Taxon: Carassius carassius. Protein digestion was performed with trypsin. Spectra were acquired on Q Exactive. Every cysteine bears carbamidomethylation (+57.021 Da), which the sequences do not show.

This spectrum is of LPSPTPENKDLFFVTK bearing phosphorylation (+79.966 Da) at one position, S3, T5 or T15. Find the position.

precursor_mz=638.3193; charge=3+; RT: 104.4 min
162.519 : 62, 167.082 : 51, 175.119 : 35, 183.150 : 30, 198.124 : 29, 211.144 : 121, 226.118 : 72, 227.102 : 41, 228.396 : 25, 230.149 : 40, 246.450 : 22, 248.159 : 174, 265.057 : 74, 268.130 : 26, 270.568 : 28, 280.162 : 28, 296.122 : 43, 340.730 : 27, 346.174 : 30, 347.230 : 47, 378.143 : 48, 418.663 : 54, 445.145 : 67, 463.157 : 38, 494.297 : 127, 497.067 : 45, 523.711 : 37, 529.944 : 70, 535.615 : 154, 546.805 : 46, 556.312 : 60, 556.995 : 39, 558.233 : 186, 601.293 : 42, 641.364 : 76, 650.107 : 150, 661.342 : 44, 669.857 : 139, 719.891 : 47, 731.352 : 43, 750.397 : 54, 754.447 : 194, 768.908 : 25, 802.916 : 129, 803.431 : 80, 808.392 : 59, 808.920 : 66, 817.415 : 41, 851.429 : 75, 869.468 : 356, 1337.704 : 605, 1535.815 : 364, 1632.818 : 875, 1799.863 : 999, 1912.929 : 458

For b(3) at 378.143, y(12)(2+) at 719.891 and y(13) at 1535.815, S3 gives a match and placement on T5 gives none. The site that agrees with y(7) at 869.468, y(11) at 1337.704 and y(13) at 1535.815 is S3 and not T15. The site of modification is S3; the peptide is LPS(ph)PTPENKDLFFVTK.

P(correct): 0.98
Fragment annotation:
* 248.159 = y(2)
* 347.230 = y(3)
* 494.297 = y(4)
* 641.364 = y(5)
* 754.447 = y(6)
* 869.468 = y(7)
* 556.312 = y(9)(2+)
* 1337.704 = y(11)
* 719.891 = y(12)(2+)
* 1535.815 = y(13)
* 1799.863 = y(15)
* 211.144 = b(2)
* 378.143 = b(3)
* 230.149 = y(2)-18
* 802.916 = y(14)-98(2+)
* 851.429 = y(15)-98(2+)
* 280.162 = b(3)-98
* 558.233 = b(5)-18
* 661.342 = b(12)-98(2+)
* 183.150 = a(2)
* 227.102 = int(PE)
* 265.057 = int(PS(ph))
* 463.157 = int(PS(ph)PT)